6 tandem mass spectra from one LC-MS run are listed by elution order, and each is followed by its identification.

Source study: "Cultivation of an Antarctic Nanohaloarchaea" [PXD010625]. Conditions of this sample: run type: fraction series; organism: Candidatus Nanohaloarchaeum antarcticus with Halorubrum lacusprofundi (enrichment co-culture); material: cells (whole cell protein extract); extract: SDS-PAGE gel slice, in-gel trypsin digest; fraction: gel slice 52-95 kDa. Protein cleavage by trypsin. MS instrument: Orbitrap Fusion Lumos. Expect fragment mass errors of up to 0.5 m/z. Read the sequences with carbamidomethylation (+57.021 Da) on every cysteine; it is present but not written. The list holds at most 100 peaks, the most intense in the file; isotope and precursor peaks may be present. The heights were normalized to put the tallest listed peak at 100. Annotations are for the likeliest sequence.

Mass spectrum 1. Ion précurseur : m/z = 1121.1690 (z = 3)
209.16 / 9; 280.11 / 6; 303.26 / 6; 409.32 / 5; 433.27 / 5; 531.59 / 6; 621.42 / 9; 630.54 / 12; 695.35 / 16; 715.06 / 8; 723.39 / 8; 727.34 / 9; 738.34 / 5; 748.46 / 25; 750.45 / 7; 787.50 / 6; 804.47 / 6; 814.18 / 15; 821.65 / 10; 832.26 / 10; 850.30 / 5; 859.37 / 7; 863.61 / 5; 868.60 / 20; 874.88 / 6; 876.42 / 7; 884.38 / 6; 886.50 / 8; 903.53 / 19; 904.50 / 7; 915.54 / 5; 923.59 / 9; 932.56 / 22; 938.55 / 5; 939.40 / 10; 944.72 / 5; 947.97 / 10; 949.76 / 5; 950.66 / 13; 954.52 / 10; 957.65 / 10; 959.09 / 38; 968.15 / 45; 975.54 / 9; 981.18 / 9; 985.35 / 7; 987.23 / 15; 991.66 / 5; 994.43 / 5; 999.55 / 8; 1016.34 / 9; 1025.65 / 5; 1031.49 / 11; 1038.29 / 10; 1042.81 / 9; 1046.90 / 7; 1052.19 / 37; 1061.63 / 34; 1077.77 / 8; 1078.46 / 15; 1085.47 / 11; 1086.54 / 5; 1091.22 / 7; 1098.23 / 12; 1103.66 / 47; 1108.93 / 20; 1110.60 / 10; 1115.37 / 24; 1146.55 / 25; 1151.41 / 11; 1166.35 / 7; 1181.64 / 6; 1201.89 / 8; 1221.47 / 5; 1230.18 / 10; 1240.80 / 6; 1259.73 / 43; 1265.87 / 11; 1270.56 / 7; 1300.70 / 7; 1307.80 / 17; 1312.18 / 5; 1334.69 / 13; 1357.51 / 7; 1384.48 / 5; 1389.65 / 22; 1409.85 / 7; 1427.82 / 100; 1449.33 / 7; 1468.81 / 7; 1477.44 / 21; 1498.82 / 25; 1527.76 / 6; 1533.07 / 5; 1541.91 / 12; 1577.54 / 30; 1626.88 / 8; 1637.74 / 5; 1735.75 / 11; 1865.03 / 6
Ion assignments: 303.26 -> y2, 748.46 -> y7, 863.61 -> y8, 1061.63 -> y10, 531.59 -> y10^2, 1259.73 -> y12, 630.54 -> y12^2, 1427.82 -> y14, 1498.82 -> y15, 1626.88 -> y16, 814.18 -> y16^2, 987.23 -> y20^2, 1108.93 -> y23^2, 1166.35 -> y24^2, 1201.89 -> y25^2, 1230.18 -> y26^2, 1265.87 -> y27^2, 1477.44 -> y32^2, 1541.91 -> y33^2, 1577.54 -> y34^2, 209.16 -> b2, 280.11 -> b3, 409.32 -> b4, 695.35 -> b8, 903.53 -> b10, 1031.49 -> b12, 1146.55 -> b13, 1389.65 -> b16, 1735.75 -> b20, 868.60 -> b20^2, 932.56 -> b21^2, 968.15 -> b22^2, 1016.34 -> b23^2, 1052.19 -> b24^2, 1151.41 -> b26^2, 1307.80 -> b29^2, 1409.85 -> y14-H2O, 859.37 -> b20-H2O^2, 923.59 -> b21-H2O^2, 959.09 -> b22-H2O^2, 804.47 -> a9, 1115.37 -> parent-H2O^3, 904.50 -> b10+i
Proposed peptide: AHAEGGGDHAGADAGDSGSDKAPAPTPTDVGSSDRK
Confidence in the match: secure, 99%
Mods: none; Chemical formula: C134H209N45O57; Error: +0.4 ppm; Cleavages seen: 19 of 35

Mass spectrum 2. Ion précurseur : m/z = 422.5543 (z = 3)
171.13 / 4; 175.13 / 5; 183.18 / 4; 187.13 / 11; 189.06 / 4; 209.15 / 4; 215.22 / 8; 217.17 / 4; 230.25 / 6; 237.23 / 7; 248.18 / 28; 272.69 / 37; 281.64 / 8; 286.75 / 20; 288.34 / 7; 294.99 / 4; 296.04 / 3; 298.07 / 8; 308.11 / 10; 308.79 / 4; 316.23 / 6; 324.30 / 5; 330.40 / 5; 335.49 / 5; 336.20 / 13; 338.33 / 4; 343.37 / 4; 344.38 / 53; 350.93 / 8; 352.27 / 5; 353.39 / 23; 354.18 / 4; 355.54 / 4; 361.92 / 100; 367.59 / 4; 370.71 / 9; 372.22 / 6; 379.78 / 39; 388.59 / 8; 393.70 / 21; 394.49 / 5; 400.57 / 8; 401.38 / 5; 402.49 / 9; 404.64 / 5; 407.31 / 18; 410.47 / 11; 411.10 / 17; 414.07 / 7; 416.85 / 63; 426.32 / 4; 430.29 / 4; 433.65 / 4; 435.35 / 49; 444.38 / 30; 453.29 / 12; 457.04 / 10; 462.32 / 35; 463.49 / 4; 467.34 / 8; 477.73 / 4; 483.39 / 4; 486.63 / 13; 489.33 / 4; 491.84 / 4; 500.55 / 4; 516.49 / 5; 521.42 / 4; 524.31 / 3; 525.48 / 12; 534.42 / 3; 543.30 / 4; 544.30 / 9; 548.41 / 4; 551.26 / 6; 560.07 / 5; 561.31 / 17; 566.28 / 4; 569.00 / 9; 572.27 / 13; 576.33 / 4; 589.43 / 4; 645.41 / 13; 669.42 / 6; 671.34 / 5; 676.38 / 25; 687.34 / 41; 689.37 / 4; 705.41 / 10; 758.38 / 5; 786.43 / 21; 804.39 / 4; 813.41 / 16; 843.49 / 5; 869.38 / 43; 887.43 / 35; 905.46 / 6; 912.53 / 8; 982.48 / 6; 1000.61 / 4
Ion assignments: 248.18 -> y2, 462.32 -> y4, 561.31 -> y5, 281.64 -> y5^2, 676.38 -> y6, 813.41 -> y7, 407.31 -> y7^2, 912.53 -> y8, 457.04 -> y8^2, 525.48 -> y9^2, 569.00 -> y10^2, 379.78 -> y10^3, 217.17 -> b2, 705.41 -> b6, 353.39 -> b6^2, 804.39 -> b7, 905.46 -> b8, 544.30 -> y5-NH3, 336.20 -> b3-H2O, 572.27 -> b5-H2O, 286.75 -> b5-H2O^2, 344.38 -> b6-H2O^2, 393.70 -> b7-H2O^2, 887.43 -> b8-H2O, 189.06 -> a2, 453.29 -> b4 or b8^2, 416.85 -> parent-H2O^3, 463.49 -> y4+i
Proposed peptide: ESHVHDVTITK
Confidence in the match: secure, 99%
Mods: none; Chemical formula: C54H88N16O19; Error: -0.1 ppm; Cleavages seen: 9 of 10

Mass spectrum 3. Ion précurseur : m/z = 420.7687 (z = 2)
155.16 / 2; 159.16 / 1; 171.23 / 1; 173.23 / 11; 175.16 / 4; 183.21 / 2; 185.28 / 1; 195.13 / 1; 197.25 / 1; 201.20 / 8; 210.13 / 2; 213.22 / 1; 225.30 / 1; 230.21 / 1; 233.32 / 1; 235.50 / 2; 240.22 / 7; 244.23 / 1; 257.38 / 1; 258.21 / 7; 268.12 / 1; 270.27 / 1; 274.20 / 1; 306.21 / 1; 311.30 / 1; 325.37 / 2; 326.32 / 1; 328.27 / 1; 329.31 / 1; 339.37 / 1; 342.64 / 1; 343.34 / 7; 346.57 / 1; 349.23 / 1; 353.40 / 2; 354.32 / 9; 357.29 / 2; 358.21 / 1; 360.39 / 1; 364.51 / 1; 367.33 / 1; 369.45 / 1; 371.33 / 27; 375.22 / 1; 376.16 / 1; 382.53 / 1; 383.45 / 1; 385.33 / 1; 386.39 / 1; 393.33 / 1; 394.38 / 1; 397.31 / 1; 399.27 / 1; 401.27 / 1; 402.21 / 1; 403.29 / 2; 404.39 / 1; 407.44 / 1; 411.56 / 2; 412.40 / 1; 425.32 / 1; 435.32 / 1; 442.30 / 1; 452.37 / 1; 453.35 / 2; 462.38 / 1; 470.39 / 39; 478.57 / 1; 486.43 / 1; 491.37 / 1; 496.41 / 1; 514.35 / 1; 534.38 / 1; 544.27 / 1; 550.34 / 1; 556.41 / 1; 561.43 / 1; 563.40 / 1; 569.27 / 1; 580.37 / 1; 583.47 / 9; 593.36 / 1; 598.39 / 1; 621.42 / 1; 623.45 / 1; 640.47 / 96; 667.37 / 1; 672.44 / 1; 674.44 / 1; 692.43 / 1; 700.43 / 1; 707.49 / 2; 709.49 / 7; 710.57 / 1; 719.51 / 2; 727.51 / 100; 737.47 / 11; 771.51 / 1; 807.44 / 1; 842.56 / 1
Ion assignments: 175.16 -> y1, 470.39 -> y4, 583.47 -> y5, 640.47 -> y6, 727.51 -> y7, 201.20 -> b2, 258.21 -> b3, 354.32 -> y3-NH3, 709.49 -> y7-H2O, 240.22 -> b3-H2O, 173.23 -> a2, 343.34 -> a4, 371.33 -> y3 or b4, 710.57 -> y7-H2O+i
Proposed peptide: LSGIVPVR
Confidence in the match: secure, 99%
Mods: none; Chemical formula: C38H69N11O10; Error: -0.0 ppm; Cleavages seen: 5 of 7

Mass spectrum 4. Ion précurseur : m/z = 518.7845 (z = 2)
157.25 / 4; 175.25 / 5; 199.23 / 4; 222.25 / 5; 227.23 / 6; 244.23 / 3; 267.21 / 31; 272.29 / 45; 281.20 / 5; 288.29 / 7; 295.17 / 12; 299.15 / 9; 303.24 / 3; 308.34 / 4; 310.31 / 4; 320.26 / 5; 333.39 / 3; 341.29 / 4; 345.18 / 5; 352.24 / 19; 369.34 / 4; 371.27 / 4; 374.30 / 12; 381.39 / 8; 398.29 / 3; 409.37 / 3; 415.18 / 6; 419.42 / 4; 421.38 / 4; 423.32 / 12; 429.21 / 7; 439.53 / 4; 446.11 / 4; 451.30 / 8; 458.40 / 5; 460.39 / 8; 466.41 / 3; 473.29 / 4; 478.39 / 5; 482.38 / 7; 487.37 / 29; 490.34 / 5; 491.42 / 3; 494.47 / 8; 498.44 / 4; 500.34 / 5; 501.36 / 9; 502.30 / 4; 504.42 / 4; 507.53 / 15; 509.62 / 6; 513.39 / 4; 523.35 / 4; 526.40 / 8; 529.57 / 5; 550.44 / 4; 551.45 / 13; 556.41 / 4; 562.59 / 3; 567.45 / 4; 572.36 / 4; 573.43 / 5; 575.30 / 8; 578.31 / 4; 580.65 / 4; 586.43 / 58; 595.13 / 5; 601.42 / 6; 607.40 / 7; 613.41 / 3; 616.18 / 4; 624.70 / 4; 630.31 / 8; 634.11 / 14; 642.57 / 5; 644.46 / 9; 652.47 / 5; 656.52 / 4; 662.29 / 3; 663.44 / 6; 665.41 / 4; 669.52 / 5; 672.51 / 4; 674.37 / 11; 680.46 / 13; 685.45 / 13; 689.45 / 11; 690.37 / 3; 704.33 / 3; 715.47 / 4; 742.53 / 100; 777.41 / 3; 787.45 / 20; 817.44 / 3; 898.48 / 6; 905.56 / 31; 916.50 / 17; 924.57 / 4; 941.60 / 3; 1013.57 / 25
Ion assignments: 175.25 -> y1, 303.24 -> y3, 374.30 -> y4, 487.37 -> y5, 586.43 -> y6, 685.45 -> y7, 742.53 -> y8, 905.56 -> y9, 295.17 -> b2, 352.24 -> b3, 451.30 -> b4, 663.44 -> b6, 787.45 -> b8-H2O, 267.21 -> a2, 423.32 -> a4
Proposed peptide: MYGVVLAAGR
Confidence in the match: secure, 99%
Mods: none; Chemical formula: C46H77N13O12S; Error: +0.9 ppm; Cleavages seen: 8 of 9

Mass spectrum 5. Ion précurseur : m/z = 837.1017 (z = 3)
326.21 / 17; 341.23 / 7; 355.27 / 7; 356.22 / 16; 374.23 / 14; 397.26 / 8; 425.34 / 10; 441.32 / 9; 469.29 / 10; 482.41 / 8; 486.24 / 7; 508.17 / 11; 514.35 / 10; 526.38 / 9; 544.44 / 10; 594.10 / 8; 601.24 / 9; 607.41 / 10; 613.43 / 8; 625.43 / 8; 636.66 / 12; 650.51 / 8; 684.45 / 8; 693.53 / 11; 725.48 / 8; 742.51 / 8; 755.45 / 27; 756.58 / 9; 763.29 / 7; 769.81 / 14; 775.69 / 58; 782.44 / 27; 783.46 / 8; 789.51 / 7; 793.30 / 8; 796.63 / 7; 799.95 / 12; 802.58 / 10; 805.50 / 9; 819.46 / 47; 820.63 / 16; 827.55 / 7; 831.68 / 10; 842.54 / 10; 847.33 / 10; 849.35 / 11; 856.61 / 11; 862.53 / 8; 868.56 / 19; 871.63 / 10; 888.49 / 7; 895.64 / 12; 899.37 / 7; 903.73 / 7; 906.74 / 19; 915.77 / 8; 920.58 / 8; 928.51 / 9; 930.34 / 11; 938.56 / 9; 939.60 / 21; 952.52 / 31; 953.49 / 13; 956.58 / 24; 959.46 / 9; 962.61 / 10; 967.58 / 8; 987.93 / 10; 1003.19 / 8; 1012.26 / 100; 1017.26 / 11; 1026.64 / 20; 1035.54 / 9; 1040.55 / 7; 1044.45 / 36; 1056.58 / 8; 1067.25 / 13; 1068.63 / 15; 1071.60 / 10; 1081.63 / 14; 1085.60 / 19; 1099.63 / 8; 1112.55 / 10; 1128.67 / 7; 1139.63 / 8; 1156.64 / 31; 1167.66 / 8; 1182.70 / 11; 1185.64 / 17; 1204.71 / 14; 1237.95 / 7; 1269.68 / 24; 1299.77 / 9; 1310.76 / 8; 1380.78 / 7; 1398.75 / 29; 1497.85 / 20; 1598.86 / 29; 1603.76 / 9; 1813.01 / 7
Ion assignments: 819.46 -> y7, 956.58 -> y8, 1085.60 -> y9, 1156.64 -> y10, 1269.68 -> y11, 1398.75 -> y12, 1497.85 -> y13, 1598.86 -> y14, 799.95 -> y14^2, 849.35 -> y15^2, 1813.01 -> y16, 1012.26 -> y18^2, 1068.63 -> y19^2, 1112.55 -> y20^2, 1204.71 -> y22^2, 374.23 -> b4, 938.56 -> y8-H2O, 1139.63 -> y10-NH3, 1380.78 -> y12-H2O, 1003.19 -> y18-H2O^2, 356.22 -> b4-H2O, 469.29 -> b5-H2O, 820.63 -> y7+i
Proposed peptide: TGQSIPIDVTVELAEHPNIQGYK
Confidence in the match: secure, 99%
Mods: none; Chemical formula: C111H177N29O37; Error: -1.1 ppm; Cleavages seen: 14 of 22

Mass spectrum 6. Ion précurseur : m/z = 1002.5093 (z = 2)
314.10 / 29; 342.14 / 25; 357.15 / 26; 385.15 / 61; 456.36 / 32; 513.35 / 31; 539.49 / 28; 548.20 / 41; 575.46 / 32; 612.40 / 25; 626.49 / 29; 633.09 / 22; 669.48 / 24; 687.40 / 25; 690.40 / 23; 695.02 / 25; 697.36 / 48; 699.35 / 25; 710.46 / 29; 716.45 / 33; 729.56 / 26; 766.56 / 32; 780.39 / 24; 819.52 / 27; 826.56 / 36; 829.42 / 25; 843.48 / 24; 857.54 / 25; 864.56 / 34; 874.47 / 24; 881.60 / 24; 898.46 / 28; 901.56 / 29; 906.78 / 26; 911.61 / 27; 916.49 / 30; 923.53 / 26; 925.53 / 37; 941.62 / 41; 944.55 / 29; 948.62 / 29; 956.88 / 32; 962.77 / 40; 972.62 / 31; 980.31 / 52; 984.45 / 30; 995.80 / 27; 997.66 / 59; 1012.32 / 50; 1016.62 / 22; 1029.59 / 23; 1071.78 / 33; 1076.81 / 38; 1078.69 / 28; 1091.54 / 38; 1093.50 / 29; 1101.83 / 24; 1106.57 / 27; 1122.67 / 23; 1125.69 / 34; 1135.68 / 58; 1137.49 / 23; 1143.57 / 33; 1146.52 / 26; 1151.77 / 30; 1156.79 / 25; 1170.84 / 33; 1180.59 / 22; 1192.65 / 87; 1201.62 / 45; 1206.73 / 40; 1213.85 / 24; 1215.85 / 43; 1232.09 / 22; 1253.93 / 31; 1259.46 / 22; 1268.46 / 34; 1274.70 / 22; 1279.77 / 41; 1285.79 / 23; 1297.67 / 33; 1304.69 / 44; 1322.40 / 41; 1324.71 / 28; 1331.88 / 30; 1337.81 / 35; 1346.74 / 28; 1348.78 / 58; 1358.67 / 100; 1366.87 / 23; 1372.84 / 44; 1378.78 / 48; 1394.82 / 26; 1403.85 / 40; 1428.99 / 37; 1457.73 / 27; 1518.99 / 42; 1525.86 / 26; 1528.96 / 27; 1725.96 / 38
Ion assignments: 697.36 -> y6, 826.56 -> y7, 925.53 -> y8, 1201.62 -> y10, 1348.78 -> y11, 1518.99 -> y13, 357.15 -> b4
Proposed peptide: EGGLEGLFEFVEPQTVPR
Confidence in the match: probable, 90%
Mods: none; Chemical formula: C91H138N22O29; Error: +2.0 ppm; Cleavages seen: 7 of 17